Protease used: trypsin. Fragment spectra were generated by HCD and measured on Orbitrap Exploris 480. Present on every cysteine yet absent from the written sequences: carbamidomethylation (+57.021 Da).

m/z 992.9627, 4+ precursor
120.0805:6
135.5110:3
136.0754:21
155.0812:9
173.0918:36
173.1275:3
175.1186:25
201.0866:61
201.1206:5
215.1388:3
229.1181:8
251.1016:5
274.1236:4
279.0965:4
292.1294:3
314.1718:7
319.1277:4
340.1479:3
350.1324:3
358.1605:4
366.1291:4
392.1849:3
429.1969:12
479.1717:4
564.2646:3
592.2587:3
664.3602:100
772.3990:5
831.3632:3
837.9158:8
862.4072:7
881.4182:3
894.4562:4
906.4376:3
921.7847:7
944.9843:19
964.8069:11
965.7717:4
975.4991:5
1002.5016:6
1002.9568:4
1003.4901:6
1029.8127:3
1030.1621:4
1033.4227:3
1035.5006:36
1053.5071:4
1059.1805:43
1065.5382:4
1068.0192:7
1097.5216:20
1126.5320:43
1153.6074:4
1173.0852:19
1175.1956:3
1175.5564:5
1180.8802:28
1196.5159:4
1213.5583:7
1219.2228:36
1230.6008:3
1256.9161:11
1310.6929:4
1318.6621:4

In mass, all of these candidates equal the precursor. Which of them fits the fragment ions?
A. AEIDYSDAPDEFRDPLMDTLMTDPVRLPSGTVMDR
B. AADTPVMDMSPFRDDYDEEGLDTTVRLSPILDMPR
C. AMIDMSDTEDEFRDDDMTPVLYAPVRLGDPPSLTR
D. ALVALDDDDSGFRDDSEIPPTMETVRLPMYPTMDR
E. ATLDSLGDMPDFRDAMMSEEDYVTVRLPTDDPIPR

Option: A; peptide: AEIDYSDAPDEFRDPLMDTLMTDPVRLPSGTVMDR.

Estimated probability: 99%
Peak labels: 664.3602 -> y(12) 2+, 201.0866 -> b(2), 1059.1805 -> y(28) 3+, 1126.5320 -> y(30) 3+, 1035.5006 -> y(27) 3+, 173.0918 -> a(2), 1219.2228 -> y(32) 3+, 1180.8802 -> y(31) 3+, 175.1186 -> y(1), 136.0754 -> immonium Y, 1097.5216 -> y(29) 3+, 944.9843 -> y(17) 2+, 1173.0852 -> y(21) 2+, 429.1969 -> b(4), 1256.9161 -> y(33) 3+, 964.8069 -> y(25) 3+, 229.1181 -> internal ID, 837.9158 -> y(15) 2+, 314.1718 -> b(3), 921.7847 -> y(24) 3+, 862.4072 -> y(8), 1068.0192 -> y(19) 2+, 120.0805 -> immonium F, 1002.5016 -> y(18) 2+, 251.1016 -> internal YS, 975.4991 -> y(9), 772.3990 -> y(14) 2+, 279.0965 -> internal DY, 894.4562 -> y(16) 2+, 366.1291 -> internal DYS, 358.1605 -> internal EID, 1310.6929 -> y(12)-NH3, 564.2646 -> a(5), 215.1388 -> internal TL, 592.2587 -> b(5), 1230.6008 -> y(22) 2+, 340.1479 -> internal EID-H2O